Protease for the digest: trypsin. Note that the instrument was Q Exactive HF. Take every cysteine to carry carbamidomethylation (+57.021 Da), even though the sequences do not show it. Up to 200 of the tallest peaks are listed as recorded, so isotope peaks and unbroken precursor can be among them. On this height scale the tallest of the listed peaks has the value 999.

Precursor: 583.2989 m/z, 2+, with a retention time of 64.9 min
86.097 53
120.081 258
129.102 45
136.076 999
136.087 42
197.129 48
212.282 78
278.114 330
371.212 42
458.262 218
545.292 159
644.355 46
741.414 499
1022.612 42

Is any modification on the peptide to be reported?
No reportable modification.

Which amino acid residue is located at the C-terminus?
Lysine, i.e. K.

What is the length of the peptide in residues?
Its length is 11 residues.

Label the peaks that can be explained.
458.262 y4, 545.292 y5 +S, 644.355 y6 +V, 741.414 y7 +P, 371.212 y7^2, 278.114 b3 +GGY, 129.102 y1-18, 197.129 PV internal, 120.081 Imm-F, 136.076 Imm-Y

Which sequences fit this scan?
GGYFPVSPVDK - 0.99

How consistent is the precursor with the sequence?
The error is +1.5 ppm, given a calculated m/z of 583.2980.